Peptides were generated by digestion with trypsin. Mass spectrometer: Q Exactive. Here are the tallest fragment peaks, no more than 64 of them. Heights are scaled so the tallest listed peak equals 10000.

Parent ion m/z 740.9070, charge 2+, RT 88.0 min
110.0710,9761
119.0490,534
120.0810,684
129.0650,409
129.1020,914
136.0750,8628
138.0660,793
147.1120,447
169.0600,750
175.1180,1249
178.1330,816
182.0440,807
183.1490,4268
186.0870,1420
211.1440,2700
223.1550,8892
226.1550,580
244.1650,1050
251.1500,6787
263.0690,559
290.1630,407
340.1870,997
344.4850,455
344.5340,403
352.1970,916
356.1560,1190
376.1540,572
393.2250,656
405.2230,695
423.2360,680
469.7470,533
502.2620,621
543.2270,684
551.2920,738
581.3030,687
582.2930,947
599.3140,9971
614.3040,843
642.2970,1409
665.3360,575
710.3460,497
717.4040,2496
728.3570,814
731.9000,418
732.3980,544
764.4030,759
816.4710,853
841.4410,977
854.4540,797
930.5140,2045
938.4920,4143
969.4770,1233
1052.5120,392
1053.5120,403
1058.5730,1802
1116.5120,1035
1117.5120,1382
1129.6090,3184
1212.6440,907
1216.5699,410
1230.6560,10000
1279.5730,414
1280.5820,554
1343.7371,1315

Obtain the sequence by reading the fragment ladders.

With m/z 740.9070 and charge 2+, the precursor has a neutral mass of 1479.799 Da.

Reading from the C-terminal end, the y series starts at water plus a proton (19.018):
y1 175.1180: +156.1002 = R
y3 393.2250: +218.1070 = a mass that would fit A + F
y 717.4040: +324.1790 = a stretch that the mass alone does not identify
y 816.4710: +99.0670 = V
y 930.5140: +114.0430 = N
y 1058.5730: +128.0590 = Q
y 1129.6090: +71.0360 = A
y 1230.6560: +101.0470 = T
y 1343.7371: +113.0811 = L/I
Mass difference, last y ion to MH+: 137.07 = H

Here is the b series, read from the N-terminus and starting from a proton (1.007):
b2 251.1500: +250.1427 = a mass that would fit H + L/I
b3 352.1970: +101.0470 = T
b4 423.2360: +71.0390 = A
b5 551.2920: +128.0560 = Q
b6 665.3360: +114.0440 = N
b7 764.4030: +99.0670 = V

Putting the steps together: HLTAQNV<324.1790><218.1070>R. This is not a full sequence. L = Leu or Ile.

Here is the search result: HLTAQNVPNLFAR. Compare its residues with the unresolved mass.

- PNL: calculated 324.180, observed 324.1790
- FA: calculated 218.106, observed 218.1070
The whole peptide comes to 1479.795 Da, against 1479.799 measured.

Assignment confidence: high
Ions assigned:
  110.0710 imm(H)
  120.0810 imm(F)
  175.1180 y1
  223.1550 a2
  251.1500 b2
  352.1970 b3
  393.2250 y3
  405.2230 b4-H2O
  423.2360 b4
  551.2920 b5
  665.3360 b6
  717.4040 y6
  731.9000 p-H2O++
  732.3980 p-H2O++ isotope
  764.4030 b7
  816.4710 y7
  930.5140 y8
  1058.5730 y9
  1129.6090 y10
  1212.6440 y11-H2O
  1230.6560 y11
  1343.7371 y12